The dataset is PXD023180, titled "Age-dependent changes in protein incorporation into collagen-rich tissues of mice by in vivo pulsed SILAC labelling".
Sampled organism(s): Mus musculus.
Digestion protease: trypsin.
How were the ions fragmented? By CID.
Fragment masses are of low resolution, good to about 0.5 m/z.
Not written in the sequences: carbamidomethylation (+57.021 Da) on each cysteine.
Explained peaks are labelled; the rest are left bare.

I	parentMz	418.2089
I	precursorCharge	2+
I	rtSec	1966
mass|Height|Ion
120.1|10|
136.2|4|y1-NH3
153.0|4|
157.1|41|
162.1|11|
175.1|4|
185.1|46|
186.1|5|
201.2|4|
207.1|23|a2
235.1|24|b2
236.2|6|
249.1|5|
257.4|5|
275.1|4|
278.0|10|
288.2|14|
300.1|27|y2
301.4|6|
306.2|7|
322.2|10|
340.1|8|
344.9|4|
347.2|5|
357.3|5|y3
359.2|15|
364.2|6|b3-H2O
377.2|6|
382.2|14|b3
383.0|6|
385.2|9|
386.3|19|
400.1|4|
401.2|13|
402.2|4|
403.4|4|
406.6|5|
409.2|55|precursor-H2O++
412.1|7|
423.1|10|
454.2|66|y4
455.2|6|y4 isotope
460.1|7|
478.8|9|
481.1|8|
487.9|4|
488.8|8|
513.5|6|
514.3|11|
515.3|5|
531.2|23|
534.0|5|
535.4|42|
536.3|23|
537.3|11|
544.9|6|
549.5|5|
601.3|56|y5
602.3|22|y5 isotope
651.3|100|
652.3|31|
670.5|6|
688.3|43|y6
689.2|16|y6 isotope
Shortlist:
1. FSM(ox)PGFK(+6) (confident)
PTMs: oxidation on M3 and a heavy SILAC label on K7 | Chemical formula: C33[13C]6H56N8O10S | Theoretical neutral mass: 834.4041 Da | Error: -1.1 ppm | Intensity explained: 37% | Bonds covered: 5 of 6 | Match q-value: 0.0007 | Protein: AHNAK nucleoprotein (Ahnak, E9Q616) | Protein's organism: Mus musculus